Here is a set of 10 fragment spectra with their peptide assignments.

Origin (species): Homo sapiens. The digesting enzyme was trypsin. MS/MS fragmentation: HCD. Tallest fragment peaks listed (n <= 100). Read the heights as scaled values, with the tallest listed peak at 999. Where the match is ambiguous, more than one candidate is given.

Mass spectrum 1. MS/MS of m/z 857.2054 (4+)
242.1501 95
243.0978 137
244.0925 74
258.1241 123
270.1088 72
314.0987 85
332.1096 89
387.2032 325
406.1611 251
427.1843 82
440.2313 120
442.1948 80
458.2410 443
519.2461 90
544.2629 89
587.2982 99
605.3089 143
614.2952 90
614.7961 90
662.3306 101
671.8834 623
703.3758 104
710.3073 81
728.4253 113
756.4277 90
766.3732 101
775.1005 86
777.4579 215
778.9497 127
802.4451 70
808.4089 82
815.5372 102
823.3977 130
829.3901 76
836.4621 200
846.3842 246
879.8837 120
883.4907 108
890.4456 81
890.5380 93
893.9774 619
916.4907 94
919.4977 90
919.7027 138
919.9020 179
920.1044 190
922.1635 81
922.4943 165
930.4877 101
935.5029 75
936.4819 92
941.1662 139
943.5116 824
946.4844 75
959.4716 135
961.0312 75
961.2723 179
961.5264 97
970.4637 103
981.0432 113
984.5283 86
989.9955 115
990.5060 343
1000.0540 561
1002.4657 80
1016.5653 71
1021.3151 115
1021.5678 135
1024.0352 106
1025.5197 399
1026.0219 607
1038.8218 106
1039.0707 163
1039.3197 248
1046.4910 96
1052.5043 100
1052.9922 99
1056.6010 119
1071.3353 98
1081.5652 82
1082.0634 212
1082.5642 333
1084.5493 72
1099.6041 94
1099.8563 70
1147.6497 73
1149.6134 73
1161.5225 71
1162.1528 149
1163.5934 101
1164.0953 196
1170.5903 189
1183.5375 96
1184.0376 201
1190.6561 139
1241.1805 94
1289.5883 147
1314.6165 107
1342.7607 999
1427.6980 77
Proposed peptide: SIWAFGPDATGPNILVDDTLPSEVDKALLGSVK
Match confidence: 99%
Matched intensity: 43%
Taxon: Homo sapiens
Identified fragments: GPD internal 270.1088, DDT-H2O internal 314.0987, DDT internal 332.1096, b(3) 387.2032, b(4)-H2O 440.2313, PDATG internal 442.1948, b(4) 458.2410, b(5)-H2O 587.2982, b(5) 605.3089, b(6) 662.3306, y(13)++ 671.8834, y(14)++ 728.4253, y(22)+++ 775.1005, y(15)++ 778.9497, y(8) 815.5372, y(16)++ 836.4621, y(17)++ 893.9774, y(27)+++ 922.1635, y(27)+++ isotope 922.4943, y(28)+++ 941.1662, y(18)++ 943.5116, y(19)++ 1000.0540, b(10) 1046.4910, y(20)++ 1056.6010, y(22)++ 1162.1528, y(23)++ 1190.6561, y(24)++ 1241.1805, b(13) 1314.6165, y(13) 1342.7607, b(14) 1427.6980

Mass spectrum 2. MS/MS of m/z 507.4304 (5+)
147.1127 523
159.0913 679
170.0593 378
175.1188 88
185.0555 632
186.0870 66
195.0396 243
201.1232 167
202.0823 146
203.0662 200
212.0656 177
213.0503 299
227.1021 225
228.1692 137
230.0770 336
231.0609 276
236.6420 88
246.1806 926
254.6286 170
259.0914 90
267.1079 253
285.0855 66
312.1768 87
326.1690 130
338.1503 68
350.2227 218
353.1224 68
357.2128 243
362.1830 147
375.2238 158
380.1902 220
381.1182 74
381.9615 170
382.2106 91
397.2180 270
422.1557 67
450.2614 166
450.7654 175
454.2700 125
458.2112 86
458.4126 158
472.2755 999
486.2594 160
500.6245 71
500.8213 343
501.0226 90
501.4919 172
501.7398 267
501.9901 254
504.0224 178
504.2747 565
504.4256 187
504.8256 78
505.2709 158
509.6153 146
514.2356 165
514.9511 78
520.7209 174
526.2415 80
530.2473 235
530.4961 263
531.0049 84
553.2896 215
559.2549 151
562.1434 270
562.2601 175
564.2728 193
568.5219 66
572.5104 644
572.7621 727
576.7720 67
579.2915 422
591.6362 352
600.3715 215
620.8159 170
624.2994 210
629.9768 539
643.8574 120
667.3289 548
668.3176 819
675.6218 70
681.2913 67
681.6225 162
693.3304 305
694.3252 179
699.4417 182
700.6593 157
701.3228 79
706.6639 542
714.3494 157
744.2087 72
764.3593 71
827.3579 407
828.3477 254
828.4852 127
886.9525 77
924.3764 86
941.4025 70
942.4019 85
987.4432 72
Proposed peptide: DNWDDDDDEKKEEAEVKPEVK
Match confidence: 99%
Matched intensity: 39%
Taxon: Homo sapiens
Identified fragments: y(1) 147.1127, immonium W 159.0913, a(2) 202.0823, b(2)-H2O 212.0656, b(2)-NH3 213.0503, y(2)-H2O 228.1692, b(2) 230.0770, y(4)++ 236.6420, y(2) 246.1806, PEV internal 326.1690, y(6)++ 350.2227, y(3)-H2O 357.2128, y(3) 375.2238, y(8)++ 450.2614, y(8)++ isotope 450.7654, y(4)-H2O 454.2700, y(4) 472.2755, precursor-NH3^5 504.0224, y(13)+++ 514.9511, y(14)+++ 553.2896, y(15)+++ 591.6362, y(5) 600.3715, y(16)+++ 629.9768, y(17)+++ 668.3176, y(6) 699.4417, y(18)+++ 706.6639, b(6)-NH3 744.2087, y(7) 828.4852, y(15)++ 886.9525

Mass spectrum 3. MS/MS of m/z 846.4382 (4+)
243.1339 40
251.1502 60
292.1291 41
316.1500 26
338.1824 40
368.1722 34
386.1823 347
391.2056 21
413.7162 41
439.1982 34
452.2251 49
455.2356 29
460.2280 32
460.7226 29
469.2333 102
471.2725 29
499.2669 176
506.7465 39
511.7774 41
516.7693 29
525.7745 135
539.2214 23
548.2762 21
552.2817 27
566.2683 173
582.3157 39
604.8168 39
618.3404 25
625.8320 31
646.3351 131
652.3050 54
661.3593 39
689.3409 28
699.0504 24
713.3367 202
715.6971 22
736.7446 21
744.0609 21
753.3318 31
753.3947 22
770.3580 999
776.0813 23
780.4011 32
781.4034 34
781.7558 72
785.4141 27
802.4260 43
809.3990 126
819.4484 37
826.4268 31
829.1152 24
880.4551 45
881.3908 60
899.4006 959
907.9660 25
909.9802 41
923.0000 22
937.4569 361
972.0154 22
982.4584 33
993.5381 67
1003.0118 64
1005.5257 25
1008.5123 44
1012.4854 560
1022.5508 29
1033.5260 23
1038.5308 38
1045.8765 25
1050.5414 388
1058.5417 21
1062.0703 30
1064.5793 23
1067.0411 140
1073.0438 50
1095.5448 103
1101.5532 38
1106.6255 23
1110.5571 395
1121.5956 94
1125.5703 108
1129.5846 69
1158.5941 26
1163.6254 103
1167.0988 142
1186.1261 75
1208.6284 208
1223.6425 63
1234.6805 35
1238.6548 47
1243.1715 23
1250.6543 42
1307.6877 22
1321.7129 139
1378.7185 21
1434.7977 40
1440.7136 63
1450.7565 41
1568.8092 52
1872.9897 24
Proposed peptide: TFHIFYQLLSGAGEHLKSDLLLEGFNNYR
Match confidence: 99%
Matched intensity: 80%
Taxon: Homo sapiens
Identified fragments: LE internal 243.1339, HI internal 251.1502, YQ internal 292.1291, SDL internal 316.1500, y(2) 338.1824, b(3)-H2O 368.1722, b(3) 386.1823, FYQ internal 439.1982, y(3) 452.2251, b(7)-H2O++ 460.2280, b(7)-NH3++ 460.7226, b(7)++ 469.2333, a(4) 471.2725, b(4) 499.2669, y(8)++ 506.7465, b(8)-H2O++ 516.7693, b(8)++ 525.7745, FNNY internal 539.2214, IFYQ internal 552.2817, y(4) 566.2683, b(9)++ 582.3157, a(5) 618.3404, b(10)++ 625.8320, b(5) 646.3351, y(5) 713.3367, b(19)+++ 715.6971, y(6)-NH3 753.3318, b(20)+++ 753.3947, y(6) 770.3580, a(6) 781.4034, b(6) 809.3990, y(7)-H2O 881.3908, y(7) 899.4006, b(16)++ 907.9660, y(15)++ 909.9802, b(7) 937.4569, b(17)++ 972.0154, y(17)++ 1003.0118, y(8) 1012.4854, a(8) 1022.5508, y(18)++ 1038.5308, b(8) 1050.5414, y(19)++ 1067.0411, b(19)++ 1073.0438, y(20)-H2O++ 1101.5532, y(20)++ 1110.5571, y(9) 1125.5703, b(20)++ 1129.5846, y(21)-NH3++ 1158.5941, b(9) 1163.6254, y(21)++ 1167.0988, b(21)++ 1186.1261, y(22)++ 1223.6425, y(10) 1238.6548, b(10) 1250.6543, b(11) 1307.6877, b(12) 1378.7185, y(12) 1440.7136, y(13) 1568.8092

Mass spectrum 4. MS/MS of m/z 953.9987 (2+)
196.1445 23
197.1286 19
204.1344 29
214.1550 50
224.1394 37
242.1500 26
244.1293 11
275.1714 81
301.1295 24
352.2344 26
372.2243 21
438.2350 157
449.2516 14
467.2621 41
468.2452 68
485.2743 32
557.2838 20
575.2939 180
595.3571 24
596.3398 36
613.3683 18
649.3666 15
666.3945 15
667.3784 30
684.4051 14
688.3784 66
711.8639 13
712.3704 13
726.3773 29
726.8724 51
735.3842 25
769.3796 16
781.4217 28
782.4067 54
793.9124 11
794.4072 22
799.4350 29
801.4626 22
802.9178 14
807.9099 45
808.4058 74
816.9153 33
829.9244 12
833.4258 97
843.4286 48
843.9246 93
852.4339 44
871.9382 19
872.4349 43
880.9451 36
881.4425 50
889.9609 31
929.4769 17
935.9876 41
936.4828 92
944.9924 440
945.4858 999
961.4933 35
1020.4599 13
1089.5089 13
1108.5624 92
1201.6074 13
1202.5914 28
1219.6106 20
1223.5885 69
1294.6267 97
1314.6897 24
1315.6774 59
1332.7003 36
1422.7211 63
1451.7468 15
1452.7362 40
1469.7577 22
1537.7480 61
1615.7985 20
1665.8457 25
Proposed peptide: QLKDKADFC(cam)IIHYAGK
Match confidence: 99%
Matched intensity: 93%
Identified fragments: y(2) 204.1344, a(2) 214.1550, b(2)-H2O 224.1394, b(2) 242.1500, KD internal 244.1293, y(3) 275.1714, HY internal 301.1295, b(3)-H2O 352.2344, KDK internal 372.2243, y(4) 438.2350, b(4)-H2O 467.2621, b(4)-NH3 468.2452, b(4) 485.2743, y(5) 575.2939, b(5)-H2O 595.3571, b(5)-NH3 596.3398, b(5) 613.3683, b(6)-H2O 666.3945, b(6)-NH3 667.3784, b(6) 684.4051, y(6) 688.3784, y(12)++ 711.8639, y(12)++ isotope 712.3704, b(12)-H2O++ 726.3773, b(12)-NH3++ 726.8724, b(12)++ 735.3842, y(13)++ 769.3796, b(7)-H2O 781.4217, b(7)-NH3 782.4067, b(7) 799.4350, y(7) 801.4626, b(13)-H2O++ 807.9099, b(13)-NH3++ 808.4058, b(13)++ 816.9153, y(14)++ 833.4258, b(14)-H2O++ 843.4286, b(14)-NH3++ 843.9246, b(14)++ 852.4339, b(15)-H2O++ 871.9382, b(15)-NH3++ 872.4349, b(15)++ 880.9451, b(15)++ isotope 881.4425, y(15)++ 889.9609, b(8)-NH3 929.4769, precursor-H2O++ 944.9924, precursor-NH3++ 945.4858, y(8) 961.4933, b(9)-NH3 1089.5089, y(9) 1108.5624, b(10)-H2O 1201.6074, b(10)-NH3 1202.5914, b(10) 1219.6106, y(10) 1223.5885, y(11) 1294.6267, b(11)-H2O 1314.6897, b(11)-NH3 1315.6774, b(11) 1332.7003, y(12) 1422.7211, b(12)-H2O 1451.7468, b(12)-NH3 1452.7362, b(12) 1469.7577, y(13) 1537.7480, b(13)-NH3 1615.7985, y(14) 1665.8457

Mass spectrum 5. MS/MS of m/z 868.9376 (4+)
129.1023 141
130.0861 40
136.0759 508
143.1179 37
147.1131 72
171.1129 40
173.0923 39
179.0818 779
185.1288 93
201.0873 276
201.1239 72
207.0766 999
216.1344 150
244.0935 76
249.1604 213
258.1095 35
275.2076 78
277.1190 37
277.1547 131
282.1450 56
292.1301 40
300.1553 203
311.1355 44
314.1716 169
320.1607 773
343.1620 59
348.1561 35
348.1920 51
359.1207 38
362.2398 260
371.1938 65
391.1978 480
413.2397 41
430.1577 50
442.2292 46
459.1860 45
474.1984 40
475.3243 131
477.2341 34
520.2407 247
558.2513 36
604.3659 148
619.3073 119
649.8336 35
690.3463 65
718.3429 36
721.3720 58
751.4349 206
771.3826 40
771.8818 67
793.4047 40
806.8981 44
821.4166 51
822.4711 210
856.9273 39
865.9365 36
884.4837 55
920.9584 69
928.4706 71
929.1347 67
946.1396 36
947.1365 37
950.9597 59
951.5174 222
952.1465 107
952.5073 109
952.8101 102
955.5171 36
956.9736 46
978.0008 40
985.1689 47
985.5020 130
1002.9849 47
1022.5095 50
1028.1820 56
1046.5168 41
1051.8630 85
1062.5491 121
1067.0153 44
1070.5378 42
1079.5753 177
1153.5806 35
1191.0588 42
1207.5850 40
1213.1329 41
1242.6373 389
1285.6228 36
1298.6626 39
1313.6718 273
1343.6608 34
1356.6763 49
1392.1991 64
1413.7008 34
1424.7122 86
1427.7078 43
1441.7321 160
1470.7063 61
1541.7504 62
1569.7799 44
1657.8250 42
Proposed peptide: (carb)-YLAEVAAGDDKKGIVDQSQQAYQEAFEISKK
Match confidence: 99%
Matched intensity: 80%
Taxon: Homo sapiens
Identified fragments: y(1)-H2O 129.1023, y(1)-NH3 130.0861, immonium Y 136.0759, VA-CO internal 143.1179, y(1) 147.1131, VA internal 171.1129, AE-CO internal 173.0923, a(1) 179.0818, LA internal 185.1288, AE internal 201.0873, IS internal 201.1239, b(1) 207.0766, SK internal 216.1344, DQ internal 244.0935, QE internal 258.1095, y(2) 275.2076, FE internal 277.1190, AEV-H2O internal 282.1450, YQ internal 292.1301, AEV internal 300.1553, LAE internal 314.1716, b(2) 320.1607, VDQ internal 343.1620, EAF internal 348.1561, AGDD internal 359.1207, y(3) 362.2398, AEVA internal 371.1938, b(3) 391.1978, LAEV internal 413.2397, DQSQ internal 459.1860, y(4) 475.3243, FEIS internal 477.2341, b(4) 520.2407, y(5) 604.3659, b(5) 619.3073, b(6) 690.3463, y(12)++ 721.3720, y(6) 751.4349, y(7) 822.4711, y(25)+++ 928.4706, y(8) 951.5174, y(26)+++ 952.1465, y(27)+++ 985.1689, y(27)+++ isotope 985.5020, y(28)+++ 1028.1820, y(29)+++ 1051.8630, y(9)-NH3 1062.5491, y(9) 1079.5753, y(21)++ 1213.1329, y(10) 1242.6373, y(11) 1313.6718, b(13)-H2O 1343.6608, y(24)++ 1356.6763, y(25)++ 1392.1991, y(12)-NH3 1424.7122, y(26)++ 1427.7078, y(12) 1441.7321, y(13) 1569.7799

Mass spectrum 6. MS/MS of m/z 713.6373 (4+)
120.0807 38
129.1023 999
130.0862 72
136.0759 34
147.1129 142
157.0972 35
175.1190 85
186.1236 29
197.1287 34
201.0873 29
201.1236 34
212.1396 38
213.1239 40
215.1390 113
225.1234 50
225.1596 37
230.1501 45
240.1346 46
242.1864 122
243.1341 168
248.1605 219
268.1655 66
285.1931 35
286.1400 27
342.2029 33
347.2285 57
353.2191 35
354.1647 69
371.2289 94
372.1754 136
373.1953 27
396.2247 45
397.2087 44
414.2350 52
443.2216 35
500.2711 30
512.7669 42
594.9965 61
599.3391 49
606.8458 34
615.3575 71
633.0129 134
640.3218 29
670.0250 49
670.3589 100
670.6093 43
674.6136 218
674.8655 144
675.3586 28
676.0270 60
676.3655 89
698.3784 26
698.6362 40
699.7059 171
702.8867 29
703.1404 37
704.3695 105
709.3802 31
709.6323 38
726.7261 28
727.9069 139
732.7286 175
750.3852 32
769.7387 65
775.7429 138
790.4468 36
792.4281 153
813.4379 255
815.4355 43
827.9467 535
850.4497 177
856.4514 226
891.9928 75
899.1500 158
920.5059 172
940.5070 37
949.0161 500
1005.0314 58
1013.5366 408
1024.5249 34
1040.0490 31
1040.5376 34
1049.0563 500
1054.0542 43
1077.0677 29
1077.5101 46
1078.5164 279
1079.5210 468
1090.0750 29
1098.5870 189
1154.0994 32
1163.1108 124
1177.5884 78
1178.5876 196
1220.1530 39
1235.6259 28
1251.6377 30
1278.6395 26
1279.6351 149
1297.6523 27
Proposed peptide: (carb)-LKELEVAEGGKAELERLQAEAQQLR
Match confidence: 98%
Matched intensity: 68%
Taxon: Homo sapiens
Identified fragments: a(1) 129.1023, b(1) 157.0972, y(1) 175.1190, GK internal 186.1236, AE internal 201.0873, EL-CO internal 215.1390, EL-H2O internal 225.1234, EL internal 243.1341, b(2)-NH3 268.1655, b(2) 285.1931, LEV internal 342.2029, KEL-H2O internal 353.2191, ELE-H2O internal 354.1647, KEL internal 371.2289, ELE internal 372.1754, b(3)-H2O 396.2247, b(3)-NH3 397.2087, b(3) 414.2350, KELE internal 500.2711, y(15)+++ 594.9965, y(10)++ 606.8458, y(5) 615.3575, y(17)+++ 633.0129, y(24)++++ 674.6136, y(24)++++ isotope 674.8655, y(18)+++ 676.0270, y(18)+++ isotope 676.3655, y(19)+++ 699.7059, precursor-NH3++++ 709.3802, precursor-NH3++++ isotope 709.6323, y(12)++ 727.9069, y(20)+++ 732.7286, y(21)+++ 775.7429, y(13)++ 792.4281, y(22)+++ 813.4379, y(7) 815.4355, y(14)++ 827.9467, y(23)+++ 856.4514, y(15)++ 891.9928, y(24)+++ 899.1500, y(16)++ 920.5059, y(17)-NH3++ 940.5070, y(17)++ 949.0161, y(18)-NH3++ 1005.0314, y(18)++ 1013.5366, y(19)-H2O++ 1040.0490, y(19)-NH3++ 1040.5376, y(19)++ 1049.0563, y(20)-NH3++ 1090.0750, y(20)++ 1098.5870, y(21)-H2O++ 1154.0994, y(21)++ 1163.1108

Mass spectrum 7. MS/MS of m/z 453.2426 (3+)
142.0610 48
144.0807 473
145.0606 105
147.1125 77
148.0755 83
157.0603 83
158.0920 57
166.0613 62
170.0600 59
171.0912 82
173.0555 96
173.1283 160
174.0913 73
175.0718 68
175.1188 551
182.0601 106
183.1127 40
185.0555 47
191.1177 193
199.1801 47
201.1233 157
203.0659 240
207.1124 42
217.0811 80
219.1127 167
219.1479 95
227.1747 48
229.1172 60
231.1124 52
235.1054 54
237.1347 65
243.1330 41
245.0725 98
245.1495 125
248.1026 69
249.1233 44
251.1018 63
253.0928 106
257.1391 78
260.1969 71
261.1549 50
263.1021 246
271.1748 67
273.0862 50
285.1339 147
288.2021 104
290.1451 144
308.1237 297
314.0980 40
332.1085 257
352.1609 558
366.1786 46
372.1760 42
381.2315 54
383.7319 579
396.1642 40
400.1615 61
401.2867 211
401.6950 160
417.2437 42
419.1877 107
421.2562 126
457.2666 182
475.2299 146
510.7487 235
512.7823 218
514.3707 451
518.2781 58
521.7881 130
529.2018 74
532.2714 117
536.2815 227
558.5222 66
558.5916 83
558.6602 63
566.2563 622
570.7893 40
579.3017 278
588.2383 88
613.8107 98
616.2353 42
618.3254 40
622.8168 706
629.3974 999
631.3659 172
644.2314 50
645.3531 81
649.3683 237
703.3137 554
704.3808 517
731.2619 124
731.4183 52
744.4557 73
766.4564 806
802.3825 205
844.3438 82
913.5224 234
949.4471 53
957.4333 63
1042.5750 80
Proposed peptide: LSDQ(deam)FHDILIR
Match confidence: 99%
Matched intensity: 42%
Taxon: Homo sapiens
Identified fragments: y(1)-NH3 158.0920, a(2) 173.1283, y(1) 175.1188, b(2)-H2O 183.1127, b(2) 201.1233, y(2)-NH3 271.1748, y(2) 288.2021, SDQ(deam)-H2O internal 314.0980, SDQ(deam) internal 332.1085, HDI internal 366.1786, y(6)++ 383.7319, FHD internal 400.1615, y(3) 401.2867, y(7)++ 457.2666, y(8)-H2O++ 512.7823, y(4) 514.3707, y(8)++ 521.7881, DQ(deam)FH internal 529.2018, y(9)-NH3++ 570.7893, y(9)++ 579.3017, y(10)-H2O++ 613.8107, y(10)++ 622.8168, y(5) 629.3974, y(6) 766.4564, b(7) 844.3438, y(7) 913.5224, b(8) 957.4333, y(8) 1042.5750

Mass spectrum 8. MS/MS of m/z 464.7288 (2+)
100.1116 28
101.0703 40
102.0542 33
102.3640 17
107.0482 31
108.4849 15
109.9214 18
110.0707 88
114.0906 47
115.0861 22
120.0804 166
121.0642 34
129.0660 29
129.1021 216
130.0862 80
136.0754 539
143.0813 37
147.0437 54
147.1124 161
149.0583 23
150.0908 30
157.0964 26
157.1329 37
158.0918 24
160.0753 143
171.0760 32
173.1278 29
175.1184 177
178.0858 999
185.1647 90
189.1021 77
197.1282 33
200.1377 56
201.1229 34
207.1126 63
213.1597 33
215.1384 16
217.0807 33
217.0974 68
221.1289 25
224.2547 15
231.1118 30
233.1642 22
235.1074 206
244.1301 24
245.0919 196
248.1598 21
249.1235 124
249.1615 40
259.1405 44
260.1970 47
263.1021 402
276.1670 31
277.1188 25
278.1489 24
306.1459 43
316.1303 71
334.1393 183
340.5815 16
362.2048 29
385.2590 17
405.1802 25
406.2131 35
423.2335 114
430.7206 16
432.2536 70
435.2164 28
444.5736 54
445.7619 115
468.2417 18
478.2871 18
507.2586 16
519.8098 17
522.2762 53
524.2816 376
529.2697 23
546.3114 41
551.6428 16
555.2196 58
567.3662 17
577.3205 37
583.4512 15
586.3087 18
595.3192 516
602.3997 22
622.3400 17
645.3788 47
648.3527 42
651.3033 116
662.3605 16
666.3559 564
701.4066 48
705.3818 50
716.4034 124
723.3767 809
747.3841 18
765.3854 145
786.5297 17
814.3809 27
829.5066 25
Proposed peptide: (ac)-YGAATFTR
Match confidence: 99%
Matched intensity: 64%
Identified fragments: GA-CO internal 101.0703, AA-CO internal 115.0861, immonium F 120.0804, GA internal 129.0660, immonium Y 136.0754, AA internal 143.0813, y(1)-NH3 158.0918, y(1) 175.1184, a(1) 178.0858, TF-CO internal 221.1289, TF-H2O internal 231.1118, a(2) 235.1074, AAT internal 244.1301, b(2)-H2O 245.0919, TF internal 249.1235, y(2)-NH3 259.1405, b(2) 263.1021, y(2) 276.1670, a(3) 306.1459, b(3)-H2O 316.1303, b(3) 334.1393, b(4) 405.1802, y(3) 423.2335, y(4)-NH3 507.2586, y(4) 524.2816, y(5) 595.3192, y(6) 666.3559, y(7) 723.3767

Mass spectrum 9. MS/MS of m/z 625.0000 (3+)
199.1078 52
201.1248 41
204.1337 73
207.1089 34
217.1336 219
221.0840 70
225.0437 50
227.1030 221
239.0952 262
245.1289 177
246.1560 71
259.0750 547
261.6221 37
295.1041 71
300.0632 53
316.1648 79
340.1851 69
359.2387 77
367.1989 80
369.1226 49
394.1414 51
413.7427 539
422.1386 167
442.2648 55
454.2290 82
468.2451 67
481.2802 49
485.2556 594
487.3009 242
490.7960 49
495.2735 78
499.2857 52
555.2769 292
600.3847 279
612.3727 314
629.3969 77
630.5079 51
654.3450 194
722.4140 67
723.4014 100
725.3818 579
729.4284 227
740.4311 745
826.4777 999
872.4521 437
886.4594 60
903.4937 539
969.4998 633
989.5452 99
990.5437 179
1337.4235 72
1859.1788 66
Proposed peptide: KALEGLQYPFAVTSYGK at M+1
Match confidence: 90%
Matched intensity: 53%
Taxon: Homo sapiens
Identified fragments: VT internal 201.1248, y(2) 204.1337, PF-CO internal 217.1336, PF internal 245.1289, PFA internal 316.1648, y(3) 367.1989, b(4) 442.2648, y(4) 454.2290, b(5)-H2O 481.2802, y(9)++ 485.2556, b(5) 499.2857, y(5) 555.2769, b(6) 612.3727, y(6) 654.3450, b(7)-H2O 722.4140, b(7)-NH3 723.4014, y(7) 725.3818, b(7) 740.4311, y(8) 872.4521, b(8)-NH3 886.4594, b(8) 903.4937, y(9) 969.4998

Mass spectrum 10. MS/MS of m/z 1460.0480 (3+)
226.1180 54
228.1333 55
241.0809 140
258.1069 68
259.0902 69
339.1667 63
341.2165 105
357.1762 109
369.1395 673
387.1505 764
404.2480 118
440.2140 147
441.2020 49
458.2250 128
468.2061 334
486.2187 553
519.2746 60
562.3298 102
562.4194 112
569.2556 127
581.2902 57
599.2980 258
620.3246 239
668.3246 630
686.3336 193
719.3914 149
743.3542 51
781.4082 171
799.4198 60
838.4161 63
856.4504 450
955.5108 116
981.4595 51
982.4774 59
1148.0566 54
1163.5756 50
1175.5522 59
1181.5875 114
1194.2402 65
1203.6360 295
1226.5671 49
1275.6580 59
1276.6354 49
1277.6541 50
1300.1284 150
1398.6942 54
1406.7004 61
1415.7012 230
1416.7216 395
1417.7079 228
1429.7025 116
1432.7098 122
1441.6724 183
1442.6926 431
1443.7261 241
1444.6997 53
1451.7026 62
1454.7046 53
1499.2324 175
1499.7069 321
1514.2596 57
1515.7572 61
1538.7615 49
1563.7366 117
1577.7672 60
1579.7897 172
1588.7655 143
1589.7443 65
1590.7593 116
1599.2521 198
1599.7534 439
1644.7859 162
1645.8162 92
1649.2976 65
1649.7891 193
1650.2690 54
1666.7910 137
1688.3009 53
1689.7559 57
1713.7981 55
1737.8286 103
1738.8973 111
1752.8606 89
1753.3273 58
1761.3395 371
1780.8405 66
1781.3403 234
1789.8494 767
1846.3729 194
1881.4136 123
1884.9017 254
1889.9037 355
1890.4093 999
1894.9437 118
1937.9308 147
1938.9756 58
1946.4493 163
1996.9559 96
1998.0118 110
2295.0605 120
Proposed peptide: EEQVISLGPQVAEGENVFGVC(cam)HIFASFNDTFVHVTDLSGK at M+1
Match confidence: 90%
Matched intensity: 71%
Taxon: Homo sapiens
Identified fragments: PQ internal 226.1180, QV internal 228.1333, b(2)-H2O 241.0809, EQ internal 258.1069, b(2) 259.0902, EQV-H2O internal 339.1667, QVI internal 341.2165, EQV internal 357.1762, b(3)-H2O 369.1395, b(3) 387.1505, y(4) 404.2480, a(4) 458.2250, b(4)-H2O 468.2061, b(4) 486.2187, y(5) 519.2746, b(5)-H2O 581.2902, b(5) 599.2980, y(6) 620.3246, b(6)-H2O 668.3246, b(6) 686.3336, y(7) 719.3914, b(7)-H2O 781.4082, b(7) 799.4198, b(8)-H2O 838.4161, b(8) 856.4504, y(9) 955.5108, y(20)++ 1148.0566, b(11)-NH3 1163.5756, y(11) 1203.6360, y(13)-NH3 1415.7012, y(13) 1432.7098, y(27)++ 1499.2324, y(28)++ 1563.7366, y(14) 1579.7897, y(29)-NH3++ 1590.7593, y(29)++ 1599.2521, y(29)++ isotope 1599.7534, y(15)-NH3 1649.7891, y(15) 1666.7910, y(16) 1737.8286, y(32)-NH3++ 1752.8606, b(32)++ 1761.3395, y(33)-H2O++ 1780.8405, y(33)-NH3++ 1781.3403, y(33)++ 1789.8494, y(34)++ 1846.3729, y(35)-NH3++ 1881.4136, y(17) 1884.9017, y(35)++ 1889.9037, y(35)++ isotope 1890.4093, y(36)-NH3++ 1937.9308, y(36)++ 1946.4493, y(18) 1998.0118, y(20) 2295.0605